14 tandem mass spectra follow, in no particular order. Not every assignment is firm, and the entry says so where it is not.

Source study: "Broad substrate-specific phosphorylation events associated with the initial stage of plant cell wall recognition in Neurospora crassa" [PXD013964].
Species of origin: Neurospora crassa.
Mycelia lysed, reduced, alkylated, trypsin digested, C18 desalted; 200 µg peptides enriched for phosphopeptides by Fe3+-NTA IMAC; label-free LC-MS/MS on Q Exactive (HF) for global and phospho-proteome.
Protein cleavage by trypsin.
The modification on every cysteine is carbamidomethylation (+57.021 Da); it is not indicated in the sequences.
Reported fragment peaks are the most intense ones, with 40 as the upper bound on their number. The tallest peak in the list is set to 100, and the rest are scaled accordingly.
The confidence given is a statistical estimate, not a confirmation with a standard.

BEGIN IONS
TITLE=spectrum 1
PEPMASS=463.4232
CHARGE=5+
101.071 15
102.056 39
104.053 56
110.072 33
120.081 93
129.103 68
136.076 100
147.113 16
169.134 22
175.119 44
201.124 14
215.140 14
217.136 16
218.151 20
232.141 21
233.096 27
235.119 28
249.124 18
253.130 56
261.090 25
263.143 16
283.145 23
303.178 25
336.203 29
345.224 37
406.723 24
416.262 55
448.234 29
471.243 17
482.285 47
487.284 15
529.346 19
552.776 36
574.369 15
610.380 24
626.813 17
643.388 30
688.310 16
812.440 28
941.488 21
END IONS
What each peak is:
101.071,imm(Q)
102.056,imm(E)
104.053,imm(M)
110.072,imm(H)
120.081,imm(F)
136.076,imm(Y)
175.119,y1
232.141,y2
233.096,internal ME-28
261.090,internal ME
345.224,y3
406.723,y7(2+)
471.243,y8(2+)
482.285,y4
552.776,y9(2+)
610.380,y5
688.310,b6
812.440,y7
941.488,y8
Best match: KMNGQELMEFYESDKHLGR as its M+1 isotope, confident, 98%
Theoretical neutral mass: 2311.0725 Da; Protein: phenylalanine--tRNA ligase (NCU08888, Q1K6A2); Location: 182-200

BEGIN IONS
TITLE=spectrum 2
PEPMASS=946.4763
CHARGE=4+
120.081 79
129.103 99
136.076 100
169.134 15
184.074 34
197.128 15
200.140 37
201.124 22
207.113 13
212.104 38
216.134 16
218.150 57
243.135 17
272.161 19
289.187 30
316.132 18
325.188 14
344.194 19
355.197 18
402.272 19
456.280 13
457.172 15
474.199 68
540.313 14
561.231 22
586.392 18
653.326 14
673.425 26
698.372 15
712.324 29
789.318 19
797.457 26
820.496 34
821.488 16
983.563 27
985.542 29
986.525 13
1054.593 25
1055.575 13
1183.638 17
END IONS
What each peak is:
120.081,imm(F)
136.076,imm(Y)
169.134,internal PV-28
197.128,internal PV
200.140,y2-18
201.124,y2-17
212.104,internal PN
218.150,y2
243.135,internal IE
272.161,y3-17
289.187,y3
316.132,internal PMS
325.188,b3
355.197,internal PVSA
402.272,y4
474.199,internal PNFD
586.392,y6
673.425,y7
820.496,y8
983.563,y9
1054.593,y10
1183.638,y11
Best match: QPVSAVSTPSGQTVNQDPMSPNFDIEAYFSALLAKA as its M+2 isotope, likely, 70%; else QPVSAVSTPSGQTVN[+0.9840]QDPMSPNFDIEAYFSALLAKA as its M+1 isotope, unlikely, 5%; else QPVSAVSTPSGQTVNQDPMSPN[+0.9840]FDIEAYFSALLAKA as its M+1 isotope, unlikely, 5%
Protein: ATP synthase F(0) complex subunit e, mitochondrial (NCU09143, Q7S2K6); Location: 64-99

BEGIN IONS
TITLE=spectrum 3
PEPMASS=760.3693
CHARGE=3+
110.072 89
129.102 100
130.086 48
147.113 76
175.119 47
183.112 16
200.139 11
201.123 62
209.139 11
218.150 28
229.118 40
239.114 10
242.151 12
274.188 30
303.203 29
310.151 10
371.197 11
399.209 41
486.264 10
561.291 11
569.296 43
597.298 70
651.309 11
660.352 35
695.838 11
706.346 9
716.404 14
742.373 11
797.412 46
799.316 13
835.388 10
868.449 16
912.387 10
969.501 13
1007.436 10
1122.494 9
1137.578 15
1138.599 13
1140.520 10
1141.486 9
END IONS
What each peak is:
110.072,imm(H)
129.102,y1-18
130.086,y1-17
147.113,y1
201.123,a2
229.118,b2
239.114,internal TH
303.203,y3
310.151,internal TAH
399.209,y7(2+)
561.291,y5
569.296,y11(2+)
660.352,y6
797.412,y7
868.449,y8
969.501,y9
1122.494,b10-18
1137.578,y11
1140.520,b10
Best match: EVLTHKDSDDPATAHVEEGVK as its M+2 isotope, probable, 90%
Theoretical neutral mass: 2276.0921 Da; Protein: Neuronal-specific septin-3 (NCU02464, Q7RW14); Location: 43-63

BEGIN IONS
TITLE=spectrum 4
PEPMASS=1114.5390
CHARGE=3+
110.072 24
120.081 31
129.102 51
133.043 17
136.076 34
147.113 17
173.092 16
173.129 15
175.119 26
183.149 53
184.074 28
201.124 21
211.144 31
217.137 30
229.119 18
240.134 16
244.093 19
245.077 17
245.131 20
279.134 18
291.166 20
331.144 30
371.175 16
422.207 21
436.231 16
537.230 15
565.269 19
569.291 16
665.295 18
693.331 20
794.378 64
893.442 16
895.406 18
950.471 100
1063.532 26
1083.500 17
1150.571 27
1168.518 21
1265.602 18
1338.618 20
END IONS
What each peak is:
129.102,y1-18
136.076,imm(Y)
147.113,y1
244.093,b2
291.166,y3
422.207,y4
537.230,y5
665.295,y6
895.406,y8
1168.518,y11
1338.618,y13
Best match: NENKYSQIEDPLATADVLGISSVMVQDMSGK as its M+2 isotope, possible, 40%; else NEN[+0.9840]KYSQIEDPLATADVLGISSVMVQDMSGK as its M+1 isotope, unlikely, 25%; else N[+0.9840]ENKYSQIEDPLATADVLGISSVMVQDMSGK as its M+1 isotope, unlikely, 20%; else NENKYSQ[+0.9840]IEDPLATADVLGISSVMVQDMSGK as its M+1 isotope, unlikely, 5%
Protein: arginine--tRNA ligase (NCU08195, Q7S3P2); Location: 564-594
Likely also present: EKM[+15.9949]DLIDLDEDTIDAEVLDSLGVTQENFR/3 at m/z 1113.86, with y1 175.119, y3 436.231, y4 565.269, y5 693.331, y6 794.378, y7 893.442, y8 950.471

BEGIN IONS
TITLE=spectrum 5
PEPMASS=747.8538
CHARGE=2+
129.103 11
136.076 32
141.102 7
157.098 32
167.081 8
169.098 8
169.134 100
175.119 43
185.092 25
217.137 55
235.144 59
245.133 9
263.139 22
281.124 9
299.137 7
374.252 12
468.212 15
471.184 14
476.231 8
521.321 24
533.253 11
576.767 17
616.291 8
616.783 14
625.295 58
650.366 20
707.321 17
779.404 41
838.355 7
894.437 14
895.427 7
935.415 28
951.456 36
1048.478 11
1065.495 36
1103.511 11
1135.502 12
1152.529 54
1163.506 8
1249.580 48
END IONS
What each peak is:
157.098,internal PS-28
167.081,internal PS-18
175.119,y1
185.092,internal PS
217.137,a2
245.133,b2
281.124,internal PSN-18
299.137,internal PSN
374.252,y3
471.184,internal PSNGD
476.231,y8(2+)
521.321,y4
533.253,y9(2+)
576.767,y10(2+)
616.291,y11-18(2+)
616.783,y11-17(2+)
625.295,y11(2+)
650.366,y5
779.404,y6
894.437,y7
951.456,y8
1048.478,y9-17
1065.495,y9
1135.502,y10-17
1152.529,y10
1249.580,y11
Best match: LMPSNGDEEFAKR as its M+1 isotope, confident, 99%
Theoretical neutral mass: 1492.6980 Da; Protein: UTP--glucose-1-phosphate uridylyltransferase (NCU02797, Q7SEL5); Location: 13-25

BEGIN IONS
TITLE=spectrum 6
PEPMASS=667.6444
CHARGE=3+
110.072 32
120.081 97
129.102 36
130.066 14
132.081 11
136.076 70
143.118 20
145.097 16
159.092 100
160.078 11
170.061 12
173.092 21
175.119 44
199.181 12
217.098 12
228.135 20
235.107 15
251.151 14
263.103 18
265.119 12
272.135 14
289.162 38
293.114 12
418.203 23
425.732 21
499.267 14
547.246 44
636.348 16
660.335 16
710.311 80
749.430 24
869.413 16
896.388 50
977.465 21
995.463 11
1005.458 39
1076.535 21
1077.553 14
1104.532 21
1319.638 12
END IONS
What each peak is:
120.081,imm(F)
136.076,imm(Y)
145.097,internal TA-28
159.092,imm(W)
173.092,internal TA
175.119,y1
235.107,a2
263.103,b2
265.119,y4-18(2+)
272.135,y2-17
289.162,y2
293.114,internal YE
418.203,y3
547.246,y4
710.311,y5
869.413,y14(2+)
896.388,y6
977.465,a9
995.463,y7
1005.458,b9
1076.535,a10
1104.532,b10
Best match: FDTADREVAVWYEENR as its M+1 isotope, confident, 99%
Theoretical neutral mass: 1998.9072 Da; Protein: Acetyl-CoA carboxylase (NCU08535, Q7SBL5); Location: 2200-2215

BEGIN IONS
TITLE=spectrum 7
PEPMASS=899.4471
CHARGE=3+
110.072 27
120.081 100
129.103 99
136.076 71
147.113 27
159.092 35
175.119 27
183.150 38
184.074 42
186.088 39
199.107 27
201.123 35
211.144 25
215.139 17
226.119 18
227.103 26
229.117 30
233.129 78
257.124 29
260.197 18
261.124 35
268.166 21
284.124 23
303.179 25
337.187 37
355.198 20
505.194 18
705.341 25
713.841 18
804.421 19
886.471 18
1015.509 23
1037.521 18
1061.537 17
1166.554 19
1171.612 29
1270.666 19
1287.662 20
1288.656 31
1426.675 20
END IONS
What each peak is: no ion series assigned
Best match: unassigned

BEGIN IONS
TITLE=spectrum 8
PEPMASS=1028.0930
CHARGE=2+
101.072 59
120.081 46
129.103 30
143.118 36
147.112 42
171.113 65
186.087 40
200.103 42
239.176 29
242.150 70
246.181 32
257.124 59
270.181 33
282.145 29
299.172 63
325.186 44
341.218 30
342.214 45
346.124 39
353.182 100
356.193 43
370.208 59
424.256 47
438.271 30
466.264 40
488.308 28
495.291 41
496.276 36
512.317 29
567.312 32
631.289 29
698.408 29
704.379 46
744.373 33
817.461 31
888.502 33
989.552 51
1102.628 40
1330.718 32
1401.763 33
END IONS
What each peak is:
101.072,imm(Q)
129.103,y1-18
143.118,a2
147.112,y1
171.113,b2
242.150,internal GLA
246.181,y2
257.124,internal AQG
282.145,b3-17
299.172,b3
346.124,internal SEE
356.193,b4
370.208,internal AQGL
488.308,y4
704.379,y6
817.461,y7
888.502,y8
989.552,y9
1102.628,y10
1401.763,y13
Best match: VAQGLALADIITALSEEIVK as its M+1 isotope, confident, 99%
Theoretical neutral mass: 2053.1671 Da; Protein: Replication factor C subunit 3 (NCU08427, Q1K8P6); Location: 323-342

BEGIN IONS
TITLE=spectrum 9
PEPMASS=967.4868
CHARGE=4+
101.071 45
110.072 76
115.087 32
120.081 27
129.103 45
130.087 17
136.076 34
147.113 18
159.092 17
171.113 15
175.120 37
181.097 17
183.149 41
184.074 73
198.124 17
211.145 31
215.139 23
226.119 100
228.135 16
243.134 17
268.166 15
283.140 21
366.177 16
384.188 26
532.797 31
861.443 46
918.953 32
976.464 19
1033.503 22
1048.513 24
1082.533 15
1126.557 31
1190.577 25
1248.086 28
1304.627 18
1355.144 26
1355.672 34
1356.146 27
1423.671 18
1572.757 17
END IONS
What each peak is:
101.071,imm(Q)
110.072,imm(H)
136.076,imm(Y)
175.120,y1
183.149,a2
198.124,internal PQ-28
211.145,b2
215.139,internal TI
226.119,internal PQ
243.134,internal EL
283.140,internal PQG
384.188,internal PQGT
532.797,y8(2+)
861.443,y14(2+)
918.953,y15(2+)
976.464,y16(2+)
1048.513,y27(3+)
1082.533,y18(2+)
1126.557,b30(3+)
1190.577,y20(2+)
1248.086,y21(2+)
1304.627,y22(2+)
1355.144,y23(2+)
1423.671,y24(2+)
Best match: LPQGTPQPTVHTIDESVLDDTQELADRYEQTLVR as its M+2 isotope, likely, 80%

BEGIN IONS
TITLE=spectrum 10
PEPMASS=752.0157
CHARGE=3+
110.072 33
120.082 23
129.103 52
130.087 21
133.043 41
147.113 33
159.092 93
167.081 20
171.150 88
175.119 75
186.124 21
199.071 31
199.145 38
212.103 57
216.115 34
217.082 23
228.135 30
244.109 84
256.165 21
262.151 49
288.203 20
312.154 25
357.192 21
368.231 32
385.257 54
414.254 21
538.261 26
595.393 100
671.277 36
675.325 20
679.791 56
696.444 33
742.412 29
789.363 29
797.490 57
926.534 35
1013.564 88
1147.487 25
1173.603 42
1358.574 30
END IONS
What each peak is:
110.072,imm(H)
120.082,imm(F)
159.092,imm(W)
171.150,a2
175.119,y1
199.145,b2
256.165,b3
262.151,y2
357.192,internal GWI
538.261,y4
671.277,y12-17(2+)
675.325,y5
679.791,y12(2+)
789.363,y6
1147.487,y10
1358.574,y12
Best match: VVGWIEPNPNGGEDNHFESR as its M+1 isotope, probable, 85%
Theoretical neutral mass: 2252.0247 Da; Protein: Elongation factor G, mitochondrial (mef1, Q7SH14); Location: 609-628

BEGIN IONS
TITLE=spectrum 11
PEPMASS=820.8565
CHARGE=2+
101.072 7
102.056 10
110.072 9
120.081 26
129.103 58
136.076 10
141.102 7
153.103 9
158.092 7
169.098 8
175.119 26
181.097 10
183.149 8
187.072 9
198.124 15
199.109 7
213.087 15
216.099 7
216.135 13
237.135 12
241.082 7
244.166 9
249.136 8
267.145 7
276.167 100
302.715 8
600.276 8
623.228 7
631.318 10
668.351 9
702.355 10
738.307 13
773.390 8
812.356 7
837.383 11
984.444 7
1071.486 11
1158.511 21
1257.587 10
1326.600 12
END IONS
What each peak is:
102.056,imm(E)
120.081,imm(F)
158.092,y1-17
175.119,y1
198.124,b2-18
199.109,b2-17
216.135,b2
276.167,y2
738.307,y6
837.383,y7
984.444,y8
1071.486,y9
1158.511,y10
1257.587,y11
1326.600,y12-98
Best match: KSS[+79.9663]VSSFVSEMDTR as its M+1 isotope, confident, 98%
Theoretical neutral mass: 1638.6961 Da; Protein: AMI1 protein (eat-3, Q7SDY4); Location: 1635-1648

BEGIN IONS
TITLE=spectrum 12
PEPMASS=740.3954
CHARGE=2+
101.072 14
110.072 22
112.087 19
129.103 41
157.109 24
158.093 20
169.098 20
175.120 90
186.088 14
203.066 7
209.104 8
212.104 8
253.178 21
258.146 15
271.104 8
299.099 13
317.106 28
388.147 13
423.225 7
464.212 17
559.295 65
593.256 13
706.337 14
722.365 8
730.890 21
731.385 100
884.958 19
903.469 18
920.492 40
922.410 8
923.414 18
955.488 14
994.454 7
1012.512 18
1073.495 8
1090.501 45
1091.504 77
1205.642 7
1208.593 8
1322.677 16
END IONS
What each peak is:
112.087,imm(R-17)
157.109,y1-18
158.093,y1-17
175.120,y1
186.088,internal NA
212.104,internal PN
559.295,y6
730.890,precursor-18(2+)
731.385,precursor-17(2+)
903.469,b9-17
920.492,b9
955.488,y10
1012.512,y11
1208.593,y13-17
1322.677,y14
Best match: RPNVGPLADNAGAAR as its M+1 isotope, probable, 90%
Theoretical neutral mass: 1477.7750 Da; Protein: Nucleoporin NUP188 (NCU00199, Q7RXM6); Location: 1651-1665

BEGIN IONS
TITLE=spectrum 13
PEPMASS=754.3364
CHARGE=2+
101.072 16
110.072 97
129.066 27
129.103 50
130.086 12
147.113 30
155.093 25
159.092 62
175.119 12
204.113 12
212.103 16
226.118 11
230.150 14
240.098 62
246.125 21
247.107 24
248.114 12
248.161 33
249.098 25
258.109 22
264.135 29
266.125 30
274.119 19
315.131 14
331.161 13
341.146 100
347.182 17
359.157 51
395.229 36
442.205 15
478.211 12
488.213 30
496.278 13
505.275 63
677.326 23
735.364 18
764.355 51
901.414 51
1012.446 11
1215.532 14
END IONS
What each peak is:
101.072,a1
110.072,imm(H)
159.092,imm(W)
175.119,y1
264.135,a2
274.119,b2-18
331.161,internal GVSS
359.157,internal DGVS
442.205,y9-18(2+)
478.211,b3
505.275,y5
677.326,y7
764.355,y8
901.414,y9
1012.446,y10-17
Best match: QYWQHSGDGVSSR as its M+1 isotope, probable, 95%
Theoretical neutral mass: 1505.6648 Da; Protein: Cystathionine gamma-synthase (met-7, P38675); Location: 146-158

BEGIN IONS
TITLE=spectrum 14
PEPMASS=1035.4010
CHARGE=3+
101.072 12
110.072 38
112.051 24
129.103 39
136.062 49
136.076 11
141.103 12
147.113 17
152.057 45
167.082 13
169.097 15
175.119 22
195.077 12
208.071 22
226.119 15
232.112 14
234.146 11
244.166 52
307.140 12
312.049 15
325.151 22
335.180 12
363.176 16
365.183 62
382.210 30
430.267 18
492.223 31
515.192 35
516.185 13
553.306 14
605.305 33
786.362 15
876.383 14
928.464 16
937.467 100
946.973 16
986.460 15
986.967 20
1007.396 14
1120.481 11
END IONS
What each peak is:
101.072,a1
110.072,imm(H)
129.103,y1-18
136.076,imm(Y)
147.113,y1
226.119,internal PGA
244.166,y2
363.176,internal PGAH
492.223,internal PGAHE
515.192,b5-18
516.185,b5-17
605.305,internal PGAHEL
1007.396,b10-17
1120.481,b11-17
Best match: QGTMDPGAHELPGSDTEDHYS[+79.9663]DAISS[+79.9663]PK as its M+2 isotope, unlikely, 15%; else QGTMDPGAHELPGSDTEDHYSDAIS[+79.9663]S[+79.9663]PK as its M+2 isotope, unlikely, 10%; else QGTMDPGAHELPGSDTEDHY[+79.9663]SDAISS[+79.9663]PK as its M+2 isotope, unlikely, 5%; else QGTMDPGAHELPGS[+79.9663]DTEDHYSDAISS[+79.9663]PK as its M+2 isotope, unlikely, 5%